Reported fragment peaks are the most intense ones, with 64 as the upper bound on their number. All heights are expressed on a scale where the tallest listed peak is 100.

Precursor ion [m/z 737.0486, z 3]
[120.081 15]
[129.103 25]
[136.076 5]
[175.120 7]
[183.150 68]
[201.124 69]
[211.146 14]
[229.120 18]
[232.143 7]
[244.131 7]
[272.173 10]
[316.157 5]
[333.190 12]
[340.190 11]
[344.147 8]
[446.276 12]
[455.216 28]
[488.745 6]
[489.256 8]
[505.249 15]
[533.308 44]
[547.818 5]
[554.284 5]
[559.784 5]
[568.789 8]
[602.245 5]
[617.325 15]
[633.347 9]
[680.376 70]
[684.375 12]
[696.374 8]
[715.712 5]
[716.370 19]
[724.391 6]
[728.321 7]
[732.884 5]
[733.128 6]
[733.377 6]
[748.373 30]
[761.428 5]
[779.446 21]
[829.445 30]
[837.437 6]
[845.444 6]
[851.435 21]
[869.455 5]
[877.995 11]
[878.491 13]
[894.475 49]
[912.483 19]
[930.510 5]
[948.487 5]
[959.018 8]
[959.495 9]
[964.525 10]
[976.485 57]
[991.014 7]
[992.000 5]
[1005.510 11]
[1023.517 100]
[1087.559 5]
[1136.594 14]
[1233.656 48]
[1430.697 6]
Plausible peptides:
1. DIDKPFLM(+15.99)PIEDVFSITGR, probability 99%
PTMs: oxidation on M8
Share of listed intensity explained: 77%
Cleavages seen: 16 of 18
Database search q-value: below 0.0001
Source protein: Elongation factor Tu (tuf, A0A1M6M036)
Precursor neutral mass: 2208.124 Da
Fragment assignments:
mz,ion
175.120,y1+ +R
232.143,y2+ +G
333.190,y3+ +T
446.276,y4+ +I
533.308,y5+ +S
680.376,y6+ +F
779.446,y7+ +V
894.475,y8+ +D
1023.517,y9+ +E
1136.594,y10+ +I
1233.656,y11+ +P
617.325,y11++
869.455,y15++
991.014,y17++ +DK
229.120,b2+ +DI
344.147,b3+ +D
716.370,b6+ +KPF
829.445,b7+ +L
976.485,b8+ +M(+15.99)
488.745,b8++
1430.697,b12+
761.428,y7-H2O+
1005.510,y9-H2O+
959.018,y17-CH4SO++
455.216,b4-NH3+
912.483,b8-CH4SO+
201.124,a2+
948.487,a8+
715.712,precursor-CH4SO+++
183.150,PI-CO internal
211.146,PI internal
244.131,DK internal
340.190,PIE internal
505.249,PFLM(+15.99) internal
554.284,PIEDV internal
120.081,imm. F

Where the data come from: Biological source: Desulfofundulus sp. TPOSR. Recorded for this sample: strain: TPOSR (DSM 110707); genome: GCF_011393055.1; material: cells; treatment: lactate (20 mM) as electron donor; time: mid-exponential phase. Digestion enzyme: trypsin. Fragmentation was carried out by HCD, with Orbitrap Exploris 480 as the instrument.